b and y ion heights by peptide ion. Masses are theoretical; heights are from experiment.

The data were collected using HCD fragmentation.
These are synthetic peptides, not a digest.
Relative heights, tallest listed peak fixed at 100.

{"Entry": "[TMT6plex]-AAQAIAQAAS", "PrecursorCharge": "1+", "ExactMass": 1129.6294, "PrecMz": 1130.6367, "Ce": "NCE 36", "Mz": [301.207,372.244,500.303,571.340,684.424,755.461,883.520,954.557,1025.594], "I": [23,29,79,100,49,28,19,7,2], "assignment": ["b(1)","b(2)","b(3)","b(4)","b(5)","b(6)","b(7)","b(8)","b(9)"]}

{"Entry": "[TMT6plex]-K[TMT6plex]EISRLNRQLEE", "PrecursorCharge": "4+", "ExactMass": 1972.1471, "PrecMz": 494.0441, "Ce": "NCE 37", "Mz": [148.060,277.103,294.218,358.234,358.739,395.929,415.281,433.943,458.797,485.977,528.663,572.807,609.372,629.349,650.411,674.347,693.870,788.390,901.474], "I": [60,4,11,29,44,2,27,13,20,100,4,7,7,27,9,4,16,7,9], "assignment": ["y(1)","y(2)","b(1)^2","b(5)^3","b(2)^2","b(6)^3","b(3)^2","b(7)^3","b(4)^2","b(8)^3","b(9)^3","y(9)^2","b(11)^3","y(10)^2","b(7)^2","y(5)","y(11)^2","y(6)","y(7)"]}

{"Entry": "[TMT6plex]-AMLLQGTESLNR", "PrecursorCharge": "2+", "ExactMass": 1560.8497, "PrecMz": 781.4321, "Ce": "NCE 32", "Mz": [175.119,289.162,301.207,402.246,432.248,489.278,545.332,618.321,658.416,719.368,776.390,786.474,843.496,904.448,944.544,1017.532,1073.586,1130.616,1160.618,1261.657,1273.702,1387.745], "I": [58,10,85,7,91,71,100,9,79,10,55,58,19,51,17,62,35,45,20,55,8,20], "assignment": ["y(1)","y(2)","b(1)","y(3)","b(2)","y(4)","b(3)","y(5)","b(4)","y(6)","y(7)","b(5)","b(6)","y(8)","b(7)","y(9)","b(8)","y(10)","b(9)","y(11)","b(10)","b(11)"]}

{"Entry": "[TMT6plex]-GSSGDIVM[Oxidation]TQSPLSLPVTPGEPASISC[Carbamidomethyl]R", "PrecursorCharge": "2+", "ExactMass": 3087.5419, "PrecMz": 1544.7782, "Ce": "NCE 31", "Mz": [175.119,422.182,461.256,518.277,622.298,633.304,746.388,790.388,845.457,919.430,976.452,992.492,1073.504,1093.540,1174.552,1221.598,1308.630,1370.673,1483.757,1518.767,1570.789,1605.799,1718.883,1780.926,1867.958], "I": [3,7,3,2,4,31,13,38,24,3,3,9,70,5,27,12,18,100,14,7,11,7,15,15,6], "assignment": ["y(1)","y(3)","b(3)","b(4)","y(5)","b(5)","b(6)","y(7)","b(7)","y(8)","y(9)","b(8)","y(10)","b(9)","y(11)","b(10)","b(11)","y(13)","y(14)","b(13)","y(15)","b(14)","b(15)","y(17)","y(18)"]}

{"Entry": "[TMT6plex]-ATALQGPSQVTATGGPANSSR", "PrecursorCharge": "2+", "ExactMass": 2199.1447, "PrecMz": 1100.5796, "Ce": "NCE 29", "Mz": [175.119,262.151,301.207,349.183,402.255,463.226,473.292,586.376,631.316,688.337,714.435,743.866,745.359,771.456,807.895,846.406,864.437,868.509,917.444,950.480,955.541,1018.491,1083.600,1117.560,1182.668,1245.618,1283.716,1332.650,1354.753,1429.703,1455.800,1486.724,1512.822,1569.843,1614.783,1727.867,1737.933,1798.904,1851.976,1899.952], "I": [10,5,26,7,25,6,50,69,12,9,96,1,26,43,1,22,2,2,22,3,7,38,24,19,25,7,14,5,17,44,14,100,6,8,38,20,4,12,2,13], "assignment": ["y(1)","y(2)","b(1)","y(3)","b(2)","y(4)","b(3)","b(4)","y(6)","y(7)","b(5)","y(16)^2","y(8)","b(6)","y(17)^2","y(9)","y(18)^2","b(7)","y(10)","y(20)^2","b(8)","y(11)","b(9)","y(12)","b(10)","y(13)","b(11)","y(14)","b(12)","y(15)","b(13)","y(16)","b(14)","b(15)","y(17)","y(18)","b(17)","y(19)","b(18)","y(20)"]}

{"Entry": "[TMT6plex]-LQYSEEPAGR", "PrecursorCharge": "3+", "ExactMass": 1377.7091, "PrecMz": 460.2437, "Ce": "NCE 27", "Mz": [175.119,200.619,232.140,303.178,400.230,529.273,658.315,745.348,979.493], "I": [6,15,3,4,100,58,24,46,3], "assignment": ["y(1)","y(4)^2","y(2)","y(3)","y(4)","y(5)","y(6)","y(7)","b(6)"]}

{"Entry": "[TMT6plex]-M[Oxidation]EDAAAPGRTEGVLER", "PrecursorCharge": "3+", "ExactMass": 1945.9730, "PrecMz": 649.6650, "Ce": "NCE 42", "Mz": [175.119,304.162,377.206,417.246,480.267,516.314,573.336,592.823,621.275,663.860,692.312,702.378,716.340,721.373,763.349,765.875,785.895,803.426,822.417,834.386], "I": [100,6,4,7,3,3,30,9,8,71,9,13,5,14,8,2,13,24,2,5], "assignment": ["y(1)","y(2)","b(1)","y(3)","y(8)^2","y(4)","y(5)","y(11)^2","b(3)","y(13)^2","b(4)","y(6)","b(12)^2","y(14)^2","b(5)","b(13)^2","y(15)^2","y(7)","b(14)^2","b(6)"]}

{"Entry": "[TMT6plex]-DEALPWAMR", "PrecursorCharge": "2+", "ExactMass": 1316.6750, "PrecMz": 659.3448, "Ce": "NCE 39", "Mz": [175.119,306.159,345.197,377.197,474.240,545.277,563.276,658.361,660.329,755.414,773.413,844.450,941.493,973.492,1012.530], "I": [77,8,36,8,32,60,3,100,27,5,6,14,8,22,7], "assignment": ["y(1)","y(2)","b(1)","y(3)","b(2)","b(3)","y(4)","b(4)","y(5)","b(5)","y(6)","y(7)","b(6)","y(8)","b(7)"]}

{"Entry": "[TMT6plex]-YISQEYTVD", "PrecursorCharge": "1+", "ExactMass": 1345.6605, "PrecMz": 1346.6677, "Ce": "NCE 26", "Mz": [393.234,506.318,593.350,721.408,850.451,1013.514,1114.562,1213.630], "I": [17,34,16,28,77,81,93,100], "assignment": ["b(1)","b(2)","b(3)","b(4)","b(5)","b(6)","b(7)","b(8)"]}

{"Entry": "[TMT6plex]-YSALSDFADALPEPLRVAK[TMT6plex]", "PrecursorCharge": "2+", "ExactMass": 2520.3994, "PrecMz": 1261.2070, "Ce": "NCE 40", "Mz": [376.276,393.234,447.313,480.266,546.381,551.303,661.922,664.387,702.482,751.419,828.488,866.446,912.619,1013.514,1084.551,1138.715,1199.578,1251.799,1270.615,1322.836,1383.699,1437.863,1508.900,1655.968], "I": [38,79,31,99,23,100,17,56,6,21,8,93,81,14,10,41,47,10,19,62,8,8,6,10], "assignment": ["y(1)","b(1)","y(2)","b(2)","y(3)","b(3)","y(10)^2","b(4)","y(4)","b(5)","y(13)^2","b(6)","y(6)","b(7)","b(8)","y(8)","b(9)","y(9)","b(10)","y(10)","b(11)","y(11)","y(12)","y(13)"]}

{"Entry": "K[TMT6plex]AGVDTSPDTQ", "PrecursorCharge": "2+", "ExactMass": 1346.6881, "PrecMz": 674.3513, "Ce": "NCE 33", "Mz": [147.076,248.124,429.302,460.204,547.236,585.392,601.317,700.419,801.467,888.499,1100.578,1201.626], "I": [21,23,6,73,9,17,8,32,18,100,19,8], "assignment": ["y(1)","y(2)","b(2)","y(4)","y(5)","b(4)","b(10)^2","b(5)","b(6)","b(7)","b(9)","b(10)"]}